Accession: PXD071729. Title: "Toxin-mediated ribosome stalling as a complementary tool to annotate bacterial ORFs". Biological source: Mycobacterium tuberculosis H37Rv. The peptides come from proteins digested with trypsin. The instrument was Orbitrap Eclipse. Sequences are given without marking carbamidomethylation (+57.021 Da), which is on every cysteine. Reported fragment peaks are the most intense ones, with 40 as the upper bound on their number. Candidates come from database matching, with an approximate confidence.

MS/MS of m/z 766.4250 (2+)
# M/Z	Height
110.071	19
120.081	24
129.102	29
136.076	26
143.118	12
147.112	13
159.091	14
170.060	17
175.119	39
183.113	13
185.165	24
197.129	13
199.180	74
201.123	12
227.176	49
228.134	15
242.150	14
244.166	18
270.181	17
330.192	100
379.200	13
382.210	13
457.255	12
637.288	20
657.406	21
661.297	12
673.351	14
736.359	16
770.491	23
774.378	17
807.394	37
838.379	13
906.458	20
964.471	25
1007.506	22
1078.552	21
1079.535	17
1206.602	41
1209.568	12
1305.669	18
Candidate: LLVGAATVAVEETMK [confident]
Formula: C67H118N16O22S
Calculated mass: 1530.8327 Da
Protein match: Uncharacterized protein Rv1109c (Rv1109c, P9WM59)
Location: 10-24
Order taken from the database: G4-A5, T13-M14
Assignments:
129.102 y1-H2O
147.112 y1
199.180 a2
227.176 b2
228.134 internal VGA
270.181 internal LVG
379.200 y3
637.288 y5
736.359 y6
807.394 y7
906.458 y8
1007.506 y9
1078.552 y10
1206.602 y12
1305.669 y13